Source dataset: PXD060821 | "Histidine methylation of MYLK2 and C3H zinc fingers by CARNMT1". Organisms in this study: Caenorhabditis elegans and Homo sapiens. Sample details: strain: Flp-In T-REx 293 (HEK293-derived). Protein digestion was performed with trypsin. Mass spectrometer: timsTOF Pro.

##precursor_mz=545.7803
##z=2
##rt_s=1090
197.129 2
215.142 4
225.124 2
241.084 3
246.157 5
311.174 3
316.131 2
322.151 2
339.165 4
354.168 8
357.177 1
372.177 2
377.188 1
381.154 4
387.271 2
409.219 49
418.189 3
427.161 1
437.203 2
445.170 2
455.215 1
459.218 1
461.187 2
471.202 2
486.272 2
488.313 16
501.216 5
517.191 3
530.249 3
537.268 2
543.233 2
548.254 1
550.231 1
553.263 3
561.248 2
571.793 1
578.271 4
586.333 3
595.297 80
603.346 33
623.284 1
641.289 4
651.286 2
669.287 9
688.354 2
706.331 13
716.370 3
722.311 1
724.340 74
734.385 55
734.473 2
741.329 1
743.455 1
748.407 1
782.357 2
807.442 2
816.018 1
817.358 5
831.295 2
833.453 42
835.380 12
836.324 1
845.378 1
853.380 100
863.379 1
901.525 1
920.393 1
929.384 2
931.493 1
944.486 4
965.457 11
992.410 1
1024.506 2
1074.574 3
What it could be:
1. EQVMDTLVR	99%
Mods: none; Elemental formula: C45H79N13O16S; Mass error: -2.6 ppm; Cleavages seen: 5 of 8; Protein: Deoxyribonuclease-1-like 1 (DNASE1L1, P49184); Residues: 37-45; Organism: Homo sapiens; Neutral mass: 1089.546 Da; Order taken from the database: E1-Q2, L7-R9
Matched peaks: b2-NH3 (241.084), b3-H2O (339.165), b3 (357.177), y3 (387.271), y4 (488.313), prec-NH3++ (537.268), y5 (603.346), y6-H2O (716.370), y6 (734.385), y7 (833.453), y8-NH3 (944.486)